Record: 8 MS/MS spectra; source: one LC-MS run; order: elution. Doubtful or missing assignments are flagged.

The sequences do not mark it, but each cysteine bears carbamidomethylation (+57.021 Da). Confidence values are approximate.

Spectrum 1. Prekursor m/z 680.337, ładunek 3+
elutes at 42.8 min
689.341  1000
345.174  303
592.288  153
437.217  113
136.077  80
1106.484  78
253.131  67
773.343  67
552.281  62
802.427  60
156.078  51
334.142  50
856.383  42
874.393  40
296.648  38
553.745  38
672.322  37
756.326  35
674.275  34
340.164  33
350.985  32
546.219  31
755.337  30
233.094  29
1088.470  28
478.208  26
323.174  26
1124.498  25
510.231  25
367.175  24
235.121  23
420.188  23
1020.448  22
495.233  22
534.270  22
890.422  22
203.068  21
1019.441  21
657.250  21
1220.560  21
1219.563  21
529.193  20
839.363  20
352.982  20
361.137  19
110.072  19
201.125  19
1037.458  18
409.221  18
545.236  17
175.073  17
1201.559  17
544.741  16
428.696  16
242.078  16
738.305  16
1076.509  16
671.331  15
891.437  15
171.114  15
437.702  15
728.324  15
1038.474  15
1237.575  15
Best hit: DSGTNAQVTYSLLPPQNPH, secure, 99%
Matched intensity: 82%
Organism: Homo sapiens
Neutral mass: 2037.989 Da
Matched peaks:
689.341  1000 <y6>
345.174  303 <y6(2+)>
592.288  153 <y5>
437.217  113 <PPQN internal>
136.077  80 <imm(Y)>
1106.484  78 <b11-H2O>
253.131  67 <y2>
773.343  67 <b8>
552.281  62 <unassigned>
802.427  60 <y7>
156.078  51 <y1>
334.142  50 <unassigned>
856.383  42 <b9-H2O>
874.393  40 <b9>
296.648  38 <y5(2+)>
553.745  38 <unassigned>
672.322  37 <unassigned>
756.326  35 <b8-NH3>
674.275  34 <b7>
340.164  33 <PQN internal>
350.985  32 <unassigned>
546.219  31 <b6>
755.337  30 <b8-H2O>
233.094  29 <unassigned>
1088.470  28 <unassigned>
478.208  26 <y4-NH3>
323.174  26 <PPQ internal>
1124.498  25 <b11>
510.231  25 <unassigned>
367.175  24 <y3>
235.121  23 <y2-H2O>
420.188  23 <unassigned>
1020.448  22 <b10-H2O isotope>
495.233  22 <y4>
534.270  22 <PPQNP internal>
890.422  22 <unassigned>
203.068  21 <b2>
1019.441  21 <b10-H2O>
657.250  21 <b7-NH3>
1220.560  21 <b12-NH3>
1219.563  21 <b12-H2O>
529.193  20 <b6-NH3>
839.363  20 <unassigned>
352.982  20 <unassigned>
361.137  19 <b4>
110.072  19 <imm(H)>
201.125  19 <VT internal>
1037.458  18 <b10>
409.221  18 <unassigned>
545.236  17 <unassigned>
175.073  17 <a2>
1201.559  17 <unassigned>
544.741  16 <unassigned>
428.696  16 <unassigned>
242.078  16 <b3-H2O>
738.305  16 <unassigned>
1076.509  16 <unassigned>
671.331  15 <unassigned>
891.437  15 <unassigned>
171.114  15 <unassigned>
437.702  15 <unassigned>
728.324  15 <unassigned>
1038.474  15 <unassigned>
1237.575  15 <b12>

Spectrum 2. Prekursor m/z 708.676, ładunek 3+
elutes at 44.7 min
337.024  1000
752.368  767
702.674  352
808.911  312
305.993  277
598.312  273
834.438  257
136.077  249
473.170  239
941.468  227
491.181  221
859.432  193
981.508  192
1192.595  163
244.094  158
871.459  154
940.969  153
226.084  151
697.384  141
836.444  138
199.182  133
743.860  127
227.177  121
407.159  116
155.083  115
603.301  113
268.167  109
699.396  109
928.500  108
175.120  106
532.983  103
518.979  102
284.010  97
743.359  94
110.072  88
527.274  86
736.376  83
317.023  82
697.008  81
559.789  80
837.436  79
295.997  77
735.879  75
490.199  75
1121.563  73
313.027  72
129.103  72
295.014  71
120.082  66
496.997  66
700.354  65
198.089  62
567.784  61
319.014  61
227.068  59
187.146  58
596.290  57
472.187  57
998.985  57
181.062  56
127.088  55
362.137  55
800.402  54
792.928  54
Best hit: QN(deam)YTISPNSHFHVATHNR, favoured, 70% / Q(deam)NYTISPNSHFHVATHNR, outside chance, 25%
Same sequence; the site is what is uncertain.
Organism: Homo sapiens
Neutral mass: 2123.006 Da
Matched peaks for the first candidate:
337.024  1000 <unassigned>
752.368  767 <y13(2+)>
702.674  352 <precursor-H2O(3+)>
808.911  312 <y14(2+)>
305.993  277 <unassigned>
598.312  273 <y5>
834.438  257 <y7>
136.077  249 <imm(Y)>
473.170  239 <unassigned>
941.468  227 <y16(2+) isotope>
491.181  221 <b4-NH3>
859.432  193 <y15(2+)>
981.508  192 <y8>
1192.595  163 <unassigned>
244.094  158 <b2>
871.459  154 <unassigned>
940.969  153 <y16(2+)>
226.084  151 <b2-H2O>
697.384  141 <y6>
836.444  138 <unassigned>
199.182  133 <unassigned>
743.860  127 <y13-NH3(2+)>
227.177  121 <unassigned>
407.159  116 <b3>
155.083  115 <unassigned>
603.301  113 <y10(2+)>
268.167  109 <unassigned>
699.396  109 <unassigned>
928.500  108 <unassigned>
175.120  106 <y1>
532.983  103 <unassigned>
518.979  102 <unassigned>
284.010  97 <unassigned>
743.359  94 <y13-H2O(2+)>
110.072  88 <imm(H)>
527.274  86 <y4>
736.376  83 <unassigned>
317.023  82 <unassigned>
697.008  81 <unassigned>
559.789  80 <y9(2+)>
837.436  79 <unassigned>
295.997  77 <unassigned>
735.879  75 <unassigned>
490.199  75 <b4-H2O>
1121.563  73 <unassigned>
313.027  72 <unassigned>
129.103  72 <unassigned>
295.014  71 <unassigned>
120.082  66 <imm(F)>
496.997  66 <unassigned>
700.354  65 <unassigned>
198.089  62 <unassigned>
567.784  61 <unassigned>
319.014  61 <unassigned>
227.068  59 <b2-NH3>
187.146  58 <unassigned>
596.290  57 <unassigned>
472.187  57 <unassigned>
998.985  57 <unassigned>
181.062  56 <unassigned>
127.088  55 <unassigned>
362.137  55 <unassigned>
800.402  54 <y14-NH3(2+)>
792.928  54 <unassigned>

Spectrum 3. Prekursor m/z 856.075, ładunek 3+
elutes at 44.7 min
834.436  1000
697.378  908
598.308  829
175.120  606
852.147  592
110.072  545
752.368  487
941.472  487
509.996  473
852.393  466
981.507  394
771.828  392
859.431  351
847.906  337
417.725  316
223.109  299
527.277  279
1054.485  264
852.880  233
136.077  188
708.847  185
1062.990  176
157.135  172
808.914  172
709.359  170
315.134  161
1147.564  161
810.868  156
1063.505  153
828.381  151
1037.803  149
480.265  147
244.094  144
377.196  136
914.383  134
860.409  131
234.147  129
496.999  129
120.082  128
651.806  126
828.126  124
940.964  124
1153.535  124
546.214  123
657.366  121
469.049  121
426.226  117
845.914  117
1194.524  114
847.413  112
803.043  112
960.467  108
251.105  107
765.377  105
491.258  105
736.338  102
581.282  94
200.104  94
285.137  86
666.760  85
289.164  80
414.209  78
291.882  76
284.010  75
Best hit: (ac)-SNTVQNYTISPNSHFHVATHNR, probable, 90%
Matched intensity: 50%
Organism: Homo sapiens
Neutral mass: 2565.203 Da
Matched peaks:
834.436  1000 <y7>
697.378  908 <y6>
598.308  829 <y5>
175.120  606 <y1>
852.147  592 <unassigned>
110.072  545 <imm(H)>
752.368  487 <y13(2+)>
941.472  487 <unassigned>
509.996  473 <unassigned>
852.393  466 <unassigned>
981.507  394 <y8>
771.828  392 <unassigned>
859.431  351 <y15(2+)>
847.906  337 <unassigned>
417.725  316 <y7(2+)>
223.109  299 <unassigned>
527.277  279 <y4>
1054.485  264 <unassigned>
852.880  233 <unassigned>
136.077  188 <imm(Y)>
708.847  185 <y12(2+)>
1062.990  176 <unassigned>
157.135  172 <unassigned>
808.914  172 <y14(2+)>
709.359  170 <unassigned>
315.134  161 <unassigned>
1147.564  161 <unassigned>
810.868  156 <unassigned>
1063.505  153 <b9>
828.381  151 <unassigned>
1037.803  149 <unassigned>
480.265  147 <unassigned>
244.094  144 <b2>
377.196  136 <unassigned>
914.383  134 <unassigned>
860.409  131 <unassigned>
234.147  129 <unassigned>
496.999  129 <unassigned>
120.082  128 <imm(F)>
651.806  126 <y11-NH3(2+)>
828.126  124 <unassigned>
940.964  124 <y16(2+)>
1153.535  124 <unassigned>
546.214  123 <unassigned>
657.366  121 <unassigned>
469.049  121 <unassigned>
426.226  117 <y3>
845.914  117 <unassigned>
1194.524  114 <unassigned>
847.413  112 <unassigned>
803.043  112 <unassigned>
960.467  108 <unassigned>
251.105  107 <unassigned>
765.377  105 <unassigned>
491.258  105 <y8(2+)>
736.338  102 <unassigned>
581.282  94 <y5-NH3>
200.104  94 <unassigned>
285.137  86 <HF internal>
666.760  85 <unassigned>
289.164  80 <y2>
414.209  78 <unassigned>
291.882  76 <unassigned>
284.010  75 <unassigned>

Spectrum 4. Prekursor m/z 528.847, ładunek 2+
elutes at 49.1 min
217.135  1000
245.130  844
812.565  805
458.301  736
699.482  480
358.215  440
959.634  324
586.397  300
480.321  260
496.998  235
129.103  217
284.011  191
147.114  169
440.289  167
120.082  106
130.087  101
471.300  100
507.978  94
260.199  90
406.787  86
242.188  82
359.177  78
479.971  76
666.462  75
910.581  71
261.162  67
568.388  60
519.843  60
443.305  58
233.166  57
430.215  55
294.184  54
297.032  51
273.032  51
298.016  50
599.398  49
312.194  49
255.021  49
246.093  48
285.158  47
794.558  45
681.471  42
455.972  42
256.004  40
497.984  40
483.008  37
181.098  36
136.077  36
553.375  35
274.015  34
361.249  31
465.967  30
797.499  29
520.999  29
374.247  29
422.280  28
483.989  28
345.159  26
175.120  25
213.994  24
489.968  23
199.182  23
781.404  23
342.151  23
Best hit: PFILKPTLK, uncertain, 50% / PFLLKPTLK, uncertain, 50%
The I/L forms fit the peaks equally well.
Neutral mass: 1055.679 Da
Matched peaks for the first candidate:
217.135  1000 <a2>
245.130  844 <b2>
812.565  805 <y7>
458.301  736 <y4>
699.482  480 <y6>
358.215  440 <b3>
959.634  324 <y8>
586.397  300 <y5>
480.321  260 <y8(2+)>
496.998  235 <unassigned>
129.103  217 <y1-H2O>
284.011  191 <unassigned>
147.114  169 <y1>
440.289  167 <y4-H2O>
120.082  106 <imm(F)>
130.087  101 <y1-NH3>
471.300  100 <b4>
507.978  94 <unassigned>
260.199  90 <y2>
406.787  86 <y7(2+)>
242.188  82 <y2-H2O>
359.177  78 <unassigned>
479.971  76 <unassigned>
666.462  75 <unassigned>
910.581  71 <b8>
261.162  67 <FI internal>
568.388  60 <y5-H2O>
519.843  60 <precursor-H2O(2+)>
443.305  58 <a4>
233.166  57 <FI-CO internal>
430.215  55 <unassigned>
294.184  54 <PTL-H2O internal>
297.032  51 <unassigned>
273.032  51 <unassigned>
298.016  50 <unassigned>
599.398  49 <b5>
312.194  49 <PTL internal>
255.021  49 <unassigned>
246.093  48 <unassigned>
285.158  47 <unassigned>
794.558  45 <y7-H2O>
681.471  42 <y6-H2O>
455.972  42 <unassigned>
256.004  40 <unassigned>
497.984  40 <unassigned>
483.008  37 <unassigned>
181.098  36 <unassigned>
136.077  36 <unassigned>
553.375  35 <unassigned>
274.015  34 <unassigned>
361.249  31 <y3>
465.967  30 <unassigned>
797.499  29 <b7>
520.999  29 <unassigned>
374.247  29 <FIL internal>
422.280  28 <unassigned>
483.989  28 <unassigned>
345.159  26 <unassigned>
175.120  25 <unassigned>
213.994  24 <unassigned>
489.968  23 <unassigned>
199.182  23 <unassigned>
781.404  23 <unassigned>
342.151  23 <unassigned>

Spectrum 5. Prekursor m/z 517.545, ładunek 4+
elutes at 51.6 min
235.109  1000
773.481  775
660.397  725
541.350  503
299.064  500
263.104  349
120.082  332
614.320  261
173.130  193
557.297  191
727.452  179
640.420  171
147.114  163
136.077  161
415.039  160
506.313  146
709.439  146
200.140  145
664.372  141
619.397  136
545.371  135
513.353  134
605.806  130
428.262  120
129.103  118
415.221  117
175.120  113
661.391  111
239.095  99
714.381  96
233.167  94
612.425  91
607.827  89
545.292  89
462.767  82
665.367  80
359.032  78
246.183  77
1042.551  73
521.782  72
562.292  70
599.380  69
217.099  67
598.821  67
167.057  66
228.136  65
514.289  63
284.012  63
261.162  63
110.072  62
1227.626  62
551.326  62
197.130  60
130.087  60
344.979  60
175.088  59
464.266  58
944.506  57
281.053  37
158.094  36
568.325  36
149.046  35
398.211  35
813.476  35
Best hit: RLASLVSINADNGHLFALR, secure, 99%
Matched intensity: 32%
Organism: Homo sapiens
Neutral mass: 2066.151 Da
Matched peaks:
235.109  1000 <unassigned>
773.481  775 <unassigned>
660.397  725 <unassigned>
541.350  503 <b5>
299.064  500 <unassigned>
263.104  349 <unassigned>
120.082  332 <imm(F)>
614.320  261 <y11(2+)>
173.130  193 <unassigned>
557.297  191 <y10(2+)>
727.452  179 <b7>
640.420  171 <b6>
147.114  163 <unassigned>
136.077  161 <unassigned>
415.039  160 <unassigned>
506.313  146 <y4>
709.439  146 <b7-H2O>
200.140  145 <unassigned>
664.372  141 <unassigned>
619.397  136 <y5>
545.371  135 <unassigned>
513.353  134 <a5>
605.806  130 <y11-NH3(2+)>
428.262  120 <b4>
129.103  118 <unassigned>
415.221  117 <unassigned>
175.120  113 <y1>
661.391  111 <unassigned>
239.095  99 <unassigned>
714.381  96 <y13(2+)>
233.167  94 <unassigned>
612.425  91 <a6>
607.827  89 <unassigned>
545.292  89 <unassigned>
462.767  82 <unassigned>
665.367  80 <unassigned>
359.032  78 <unassigned>
246.183  77 <unassigned>
1042.551  73 <y9>
521.782  72 <y9(2+)>
562.292  70 <unassigned>
599.380  69 <unassigned>
217.099  67 <unassigned>
598.821  67 <unassigned>
167.057  66 <unassigned>
228.136  65 <unassigned>
514.289  63 <unassigned>
284.012  63 <unassigned>
261.162  63 <unassigned>
110.072  62 <imm(H)>
1227.626  62 <y11>
551.326  62 <unassigned>
197.130  60 <unassigned>
130.087  60 <unassigned>
344.979  60 <unassigned>
175.088  59 <unassigned>
464.266  58 <y8(2+)>
944.506  57 <unassigned>
281.053  37 <unassigned>
158.094  36 <y1-NH3>
568.325  36 <unassigned>
149.046  35 <unassigned>
398.211  35 <unassigned>
813.476  35 <y7>

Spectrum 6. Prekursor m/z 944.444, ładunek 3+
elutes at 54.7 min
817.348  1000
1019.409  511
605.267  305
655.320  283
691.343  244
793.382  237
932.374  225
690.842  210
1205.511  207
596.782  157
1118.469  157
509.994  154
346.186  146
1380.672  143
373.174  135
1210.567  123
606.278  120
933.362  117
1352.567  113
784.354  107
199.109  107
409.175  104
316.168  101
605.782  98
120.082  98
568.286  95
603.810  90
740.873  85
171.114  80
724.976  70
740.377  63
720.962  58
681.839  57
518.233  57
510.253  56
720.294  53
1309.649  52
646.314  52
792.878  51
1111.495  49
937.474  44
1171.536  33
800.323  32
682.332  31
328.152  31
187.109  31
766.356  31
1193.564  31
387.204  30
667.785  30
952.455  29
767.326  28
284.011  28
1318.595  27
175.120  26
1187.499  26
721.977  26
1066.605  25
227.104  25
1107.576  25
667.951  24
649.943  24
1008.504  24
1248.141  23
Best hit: SSPTPENAPETVVAVFSVSDPDSGDNGR, secure, 99%
Matched intensity: 58%
Organism: Homo sapiens
Neutral mass: 2830.310 Da
Matched peaks:
817.348  1000 <y8>
1019.409  511 <y10>
605.267  305 <y6>
655.320  283 <unassigned>
691.343  244 <unassigned>
793.382  237 <unassigned>
932.374  225 <y9>
690.842  210 <unassigned>
1205.511  207 <y12>
596.782  157 <unassigned>
1118.469  157 <y11>
509.994  154 <unassigned>
346.186  146 <y3>
1380.672  143 <b14>
373.174  135 <b4>
1210.567  123 <b12>
606.278  120 <unassigned>
933.362  117 <unassigned>
1352.567  113 <y13>
784.354  107 <b8>
199.109  107 <PT internal>
409.175  104 <y8(2+)>
316.168  101 <unassigned>
605.782  98 <unassigned>
120.082  98 <imm(F)>
568.286  95 <unassigned>
603.810  90 <unassigned>
740.873  85 <unassigned>
171.114  80 <VA internal>
724.976  70 <unassigned>
740.377  63 <unassigned>
720.962  58 <unassigned>
681.839  57 <unassigned>
518.233  57 <y5>
510.253  56 <unassigned>
720.294  53 <y7>
1309.649  52 <unassigned>
646.314  52 <unassigned>
792.878  51 <unassigned>
1111.495  49 <b11>
937.474  44 <unassigned>
1171.536  33 <unassigned>
800.323  32 <y8-NH3>
682.332  31 <unassigned>
328.152  31 <TPE internal>
187.109  31 <SV internal>
766.356  31 <unassigned>
1193.564  31 <unassigned>
387.204  30 <unassigned>
667.785  30 <y13-H2O(2+)>
952.455  29 <unassigned>
767.326  28 <b8-NH3>
284.011  28 <unassigned>
1318.595  27 <unassigned>
175.120  26 <y1>
1187.499  26 <y12-H2O>
721.977  26 <unassigned>
1066.605  25 <unassigned>
227.104  25 <PE internal>
1107.576  25 <unassigned>
667.951  24 <unassigned>
649.943  24 <unassigned>
1008.504  24 <unassigned>
1248.141  23 <unassigned>

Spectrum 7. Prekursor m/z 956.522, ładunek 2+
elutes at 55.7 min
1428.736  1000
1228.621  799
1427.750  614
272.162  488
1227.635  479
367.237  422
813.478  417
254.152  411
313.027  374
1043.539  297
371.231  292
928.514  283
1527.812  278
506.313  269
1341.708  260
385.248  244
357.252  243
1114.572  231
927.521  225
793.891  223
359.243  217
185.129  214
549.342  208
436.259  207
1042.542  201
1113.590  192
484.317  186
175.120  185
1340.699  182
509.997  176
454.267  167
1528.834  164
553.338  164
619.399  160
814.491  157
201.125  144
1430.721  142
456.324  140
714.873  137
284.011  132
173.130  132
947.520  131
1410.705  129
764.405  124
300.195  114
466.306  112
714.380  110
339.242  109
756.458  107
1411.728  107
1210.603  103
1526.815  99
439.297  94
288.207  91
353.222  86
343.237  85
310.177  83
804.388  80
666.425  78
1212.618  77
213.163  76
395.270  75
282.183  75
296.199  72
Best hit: LASLVSINADN(deam)GHLFALR, probable, 95%
Matched intensity: 63%
Neutral mass: 1911.029 Da
Matched peaks:
1428.736  1000 <y13>
1228.621  799 <y11>
1427.750  614 <unassigned>
272.162  488 <b3>
1227.635  479 <unassigned>
367.237  422 <b4-H2O>
813.478  417 <y7>
254.152  411 <b3-H2O>
313.027  374 <unassigned>
1043.539  297 <y9>
371.231  292 <ASLV internal>
928.514  283 <y8>
1527.812  278 <y14>
506.313  269 <y4>
1341.708  260 <y12>
385.248  244 <b4>
357.252  243 <a4>
1114.572  231 <y10>
927.521  225 <unassigned>
793.891  223 <unassigned>
359.243  217 <y3>
185.129  214 <b2>
549.342  208 <unassigned>
436.259  207 <unassigned>
1042.542  201 <unassigned>
1113.590  192 <unassigned>
484.317  186 <b5>
175.120  185 <y1>
1340.699  182 <unassigned>
509.997  176 <unassigned>
454.267  167 <unassigned>
1528.834  164 <unassigned>
553.338  164 <b6-H2O>
619.399  160 <y5>
814.491  157 <unassigned>
201.125  144 <SL internal>
1430.721  142 <unassigned>
456.324  140 <a5>
714.873  137 <y13(2+)>
284.011  132 <unassigned>
173.130  132 <SL-CO internal>
947.520  131 <precursor-H2O(2+)>
1410.705  129 <unassigned>
764.405  124 <y14(2+)>
300.195  114 <SLV internal>
466.306  112 <b5-H2O>
714.380  110 <unassigned>
339.242  109 <unassigned>
756.458  107 <y6>
1411.728  107 <unassigned>
1210.603  103 <y11-H2O>
1526.815  99 <unassigned>
439.297  94 <unassigned>
288.207  91 <y2>
353.222  86 <unassigned>
343.237  85 <unassigned>
310.177  83 <unassigned>
804.388  80 <unassigned>
666.425  78 <b7-H2O>
1212.618  77 <unassigned>
213.163  76 <LV internal>
395.270  75 <unassigned>
282.183  75 <SLV-H2O internal>
296.199  72 <unassigned>

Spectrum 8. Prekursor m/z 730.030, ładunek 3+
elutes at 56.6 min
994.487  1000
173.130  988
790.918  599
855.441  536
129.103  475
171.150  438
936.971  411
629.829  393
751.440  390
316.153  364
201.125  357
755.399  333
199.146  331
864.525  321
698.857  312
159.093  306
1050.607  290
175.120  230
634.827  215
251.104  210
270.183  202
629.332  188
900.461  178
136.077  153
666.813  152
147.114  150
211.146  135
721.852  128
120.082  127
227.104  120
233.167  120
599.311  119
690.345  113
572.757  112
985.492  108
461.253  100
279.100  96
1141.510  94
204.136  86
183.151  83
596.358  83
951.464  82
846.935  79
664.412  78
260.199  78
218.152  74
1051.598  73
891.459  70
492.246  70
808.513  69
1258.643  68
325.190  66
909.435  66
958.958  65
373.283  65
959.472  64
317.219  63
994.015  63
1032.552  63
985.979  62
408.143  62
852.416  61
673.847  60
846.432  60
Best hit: SLDYEALQAFEFRVGATDR, secure, 99%
Matched intensity: 51%
Neutral mass: 2187.068 Da
Matched peaks:
994.487  1000 <y17(2+)>
173.130  988 <a2>
790.918  599 <y14(2+)>
855.441  536 <y15(2+)>
129.103  475 <unassigned>
171.150  438 <unassigned>
936.971  411 <y16(2+)>
629.829  393 <unassigned>
751.440  390 <unassigned>
316.153  364 <b3>
201.125  357 <b2>
755.399  333 <y13(2+)>
199.146  331 <unassigned>
864.525  321 <unassigned>
698.857  312 <y12(2+)>
159.093  306 <unassigned>
1050.607  290 <unassigned>
175.120  230 <y1>
634.827  215 <y11(2+)>
251.104  210 <DY-CO internal>
270.183  202 <unassigned>
629.332  188 <unassigned>
900.461  178 <unassigned>
136.077  153 <imm(Y)>
666.813  152 <unassigned>
147.114  150 <unassigned>
211.146  135 <unassigned>
721.852  128 <unassigned>
120.082  127 <imm(F)>
227.104  120 <unassigned>
233.167  120 <unassigned>
599.311  119 <y10(2+)>
690.345  113 <y12-NH3(2+)>
572.757  112 <unassigned>
985.492  108 <unassigned>
461.253  100 <y8(2+)>
279.100  96 <DY internal>
1141.510  94 <unassigned>
204.136  86 <unassigned>
183.151  83 <unassigned>
596.358  83 <unassigned>
951.464  82 <unassigned>
846.935  79 <y15-H2O(2+) isotope>
664.412  78 <unassigned>
260.199  78 <unassigned>
218.152  74 <unassigned>
1051.598  73 <unassigned>
891.459  70 <unassigned>
492.246  70 <unassigned>
808.513  69 <unassigned>
1258.643  68 <unassigned>
325.190  66 <unassigned>
909.435  66 <unassigned>
958.958  65 <unassigned>
373.283  65 <unassigned>
959.472  64 <unassigned>
317.219  63 <unassigned>
994.015  63 <unassigned>
1032.552  63 <unassigned>
985.979  62 <y17-NH3(2+)>
408.143  62 <DYE internal>
852.416  61 <unassigned>
673.847  60 <unassigned>
846.432  60 <y15-H2O(2+)>

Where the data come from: Organism: Homo sapiens. Fragmentation technique: HCD.